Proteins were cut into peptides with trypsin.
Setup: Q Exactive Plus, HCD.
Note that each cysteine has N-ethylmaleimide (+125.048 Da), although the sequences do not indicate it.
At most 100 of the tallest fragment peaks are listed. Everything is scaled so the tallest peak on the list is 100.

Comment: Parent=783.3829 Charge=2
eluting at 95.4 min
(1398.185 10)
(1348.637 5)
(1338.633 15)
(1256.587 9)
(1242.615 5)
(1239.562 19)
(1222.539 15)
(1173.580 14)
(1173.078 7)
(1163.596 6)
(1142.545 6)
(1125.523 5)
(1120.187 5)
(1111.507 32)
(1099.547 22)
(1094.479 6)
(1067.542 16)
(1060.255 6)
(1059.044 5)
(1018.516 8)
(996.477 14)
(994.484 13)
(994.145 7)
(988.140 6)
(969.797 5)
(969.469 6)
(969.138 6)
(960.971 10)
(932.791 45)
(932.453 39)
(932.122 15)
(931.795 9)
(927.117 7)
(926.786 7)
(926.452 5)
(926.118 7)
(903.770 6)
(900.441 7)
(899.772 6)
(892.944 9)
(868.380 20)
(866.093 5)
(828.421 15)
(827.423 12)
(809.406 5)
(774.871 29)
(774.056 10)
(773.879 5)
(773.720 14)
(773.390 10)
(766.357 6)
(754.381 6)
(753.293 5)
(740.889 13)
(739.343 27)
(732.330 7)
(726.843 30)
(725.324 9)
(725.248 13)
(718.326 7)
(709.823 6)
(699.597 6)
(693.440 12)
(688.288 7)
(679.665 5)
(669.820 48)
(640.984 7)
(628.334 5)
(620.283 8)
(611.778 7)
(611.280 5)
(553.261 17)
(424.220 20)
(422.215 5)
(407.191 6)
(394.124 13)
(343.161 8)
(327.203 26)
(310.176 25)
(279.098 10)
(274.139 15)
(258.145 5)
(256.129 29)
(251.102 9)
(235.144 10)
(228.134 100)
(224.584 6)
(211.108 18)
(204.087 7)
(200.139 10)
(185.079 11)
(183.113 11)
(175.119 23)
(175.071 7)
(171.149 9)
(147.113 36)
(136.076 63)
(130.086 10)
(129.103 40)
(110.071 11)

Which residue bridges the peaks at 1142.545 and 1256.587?
The gap equals 114.042 and corresponds to asparagine (N), which has a residue mass of 114.043.

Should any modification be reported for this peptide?
None to report.

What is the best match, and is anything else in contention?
{"LNVQDKEWENYK": "very high, 99%"}

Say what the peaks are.
228.134 = b2, 136.076 = Y immonium, 669.820 = y10 2+, 129.103 = y1-H2O, 147.113 = y1, 1111.507 = y8, 726.843 = y11 2+, 774.871 = p-NH3 2+, 739.343 = y5, 327.203 = b3, 310.176 = y2, 868.380 = y6, 424.220 = y3, 1239.562 = y9, 211.108 = b2-NH3, 553.261 = y4, 1222.539 = y9-NH3, 1338.633 = y10, 996.477 = y7, 827.423 = b7, 200.139 = a2, 130.086 = y1-NH3, 1256.587 = b10, 343.161 = VQD internal, 620.283 = y9 2+, 611.778 = y9-NH3 2+, 718.326 = y11-NH3 2+, 407.191 = y3-NH3, 1142.545 = b9, 1094.479 = y8-NH3, 1125.523 = b9-NH3, 611.280 = y9-H2O 2+, 258.145 = KE internal

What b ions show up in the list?
b2, b3, b7, b9 and b10.